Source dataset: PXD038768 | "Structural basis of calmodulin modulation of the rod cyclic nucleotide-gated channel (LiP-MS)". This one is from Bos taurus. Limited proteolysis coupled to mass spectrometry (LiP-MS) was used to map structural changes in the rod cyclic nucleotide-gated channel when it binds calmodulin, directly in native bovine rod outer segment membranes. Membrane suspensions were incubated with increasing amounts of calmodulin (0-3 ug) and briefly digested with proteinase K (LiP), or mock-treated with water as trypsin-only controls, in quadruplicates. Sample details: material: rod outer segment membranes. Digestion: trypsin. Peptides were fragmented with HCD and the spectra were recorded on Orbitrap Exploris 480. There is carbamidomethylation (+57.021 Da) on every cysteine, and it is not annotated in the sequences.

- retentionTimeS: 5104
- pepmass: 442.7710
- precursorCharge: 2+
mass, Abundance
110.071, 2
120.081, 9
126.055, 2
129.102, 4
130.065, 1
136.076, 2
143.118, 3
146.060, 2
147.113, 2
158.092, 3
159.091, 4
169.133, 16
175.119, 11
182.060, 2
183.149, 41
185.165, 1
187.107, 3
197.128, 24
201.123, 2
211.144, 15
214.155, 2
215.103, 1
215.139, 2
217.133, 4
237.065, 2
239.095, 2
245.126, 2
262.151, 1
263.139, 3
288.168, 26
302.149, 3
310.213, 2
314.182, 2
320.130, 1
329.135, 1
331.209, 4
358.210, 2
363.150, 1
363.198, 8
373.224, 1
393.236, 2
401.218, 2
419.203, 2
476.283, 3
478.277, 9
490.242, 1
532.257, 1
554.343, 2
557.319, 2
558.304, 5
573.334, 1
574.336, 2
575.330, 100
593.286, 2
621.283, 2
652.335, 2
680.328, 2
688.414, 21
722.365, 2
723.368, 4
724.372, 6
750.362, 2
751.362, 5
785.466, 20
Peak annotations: 175.119 = y1; 331.209 = y3; 478.277 = y4; 575.330 = y5; 288.168 = y5²⁺; 688.414 = y6; 785.466 = y7; 393.236 = y7²⁺; 197.128 = b2; 310.213 = b3; 158.092 = y1-NH3; 314.182 = y3-NH3; 558.304 = y5-NH3; 169.133 = a2; 183.149 = internal-PL-CO; 211.144 = internal-PL; 217.133 = internal-PF-CO; 245.126 = internal-PF; 302.149 = internal-PFG; 358.210 = internal-LPF; 401.218 = internal-PFGV; 120.081 = imm(F)
Putative IDs: {"VPLPFGVR": "firm"}
Calculated monoisotopic mass: 883.5280 Da
Mass error: -0.6 ppm
Matched intensity: 77%
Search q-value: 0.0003
Neutral mass: 883.527 Da